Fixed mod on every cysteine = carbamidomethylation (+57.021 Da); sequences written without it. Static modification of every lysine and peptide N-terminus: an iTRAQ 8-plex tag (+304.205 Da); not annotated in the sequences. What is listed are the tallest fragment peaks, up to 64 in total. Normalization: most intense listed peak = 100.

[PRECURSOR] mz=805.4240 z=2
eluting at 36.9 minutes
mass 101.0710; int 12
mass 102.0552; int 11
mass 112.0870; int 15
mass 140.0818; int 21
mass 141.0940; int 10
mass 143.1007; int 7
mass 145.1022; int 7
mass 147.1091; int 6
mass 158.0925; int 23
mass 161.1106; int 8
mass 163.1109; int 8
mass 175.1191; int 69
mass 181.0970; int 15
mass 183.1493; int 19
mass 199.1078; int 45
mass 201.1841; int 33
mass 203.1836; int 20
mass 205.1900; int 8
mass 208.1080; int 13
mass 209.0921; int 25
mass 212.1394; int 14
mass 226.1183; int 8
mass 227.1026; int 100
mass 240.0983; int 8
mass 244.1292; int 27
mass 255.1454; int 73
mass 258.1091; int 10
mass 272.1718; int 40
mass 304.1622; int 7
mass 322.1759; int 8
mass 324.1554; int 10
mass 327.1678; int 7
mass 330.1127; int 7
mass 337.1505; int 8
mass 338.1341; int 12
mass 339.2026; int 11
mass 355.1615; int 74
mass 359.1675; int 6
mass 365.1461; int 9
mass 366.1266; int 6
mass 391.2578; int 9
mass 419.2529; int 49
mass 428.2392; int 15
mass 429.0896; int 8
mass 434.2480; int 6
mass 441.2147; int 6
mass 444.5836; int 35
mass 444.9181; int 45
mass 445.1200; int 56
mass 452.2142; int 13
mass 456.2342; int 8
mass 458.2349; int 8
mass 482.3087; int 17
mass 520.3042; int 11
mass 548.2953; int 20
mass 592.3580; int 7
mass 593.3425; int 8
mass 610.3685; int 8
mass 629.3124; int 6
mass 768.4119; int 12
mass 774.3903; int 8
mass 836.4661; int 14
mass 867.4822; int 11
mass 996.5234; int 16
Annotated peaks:
y1 +R 175.1191
y2 +P 272.1718
y4 +PI 482.3087
y5 +Q 610.3685
y7 +PE 836.4661
b1 +N 419.2529
b2 +E 548.2953
b4 +PE 774.3903
y1-NH3 158.0925
y2-NH3 255.1454
y5-NH3 593.3425
a1 391.2578
a2 520.3042
internal-PEP 324.1554
internal-PEQ-H2O 337.1505
internal-QPI 339.2026
internal-PEQ 355.1615
internal-PEQP 452.2142
imm Q 101.0710
imm E 102.0552
imm R-NH3 112.0870
Candidates, best first:
  NEPEPEQPIPR - confident
Modifications: only the fixed ones
Monoisotopic mass: 1608.8414 Da
Precursor error: -5.0 ppm
Explained intensity: 41%
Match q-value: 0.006
Protein: Serine/threonine-protein kinase BRSK2 (Brsk2, D3ZML2)
Residues whose order the peaks leave open: P3-E4, P5-E6, P8-I9

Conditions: organism=Rattus rattus. Protease: trypsin. How were the spectra acquired? On LTQ Orbitrap Velos, using HCD.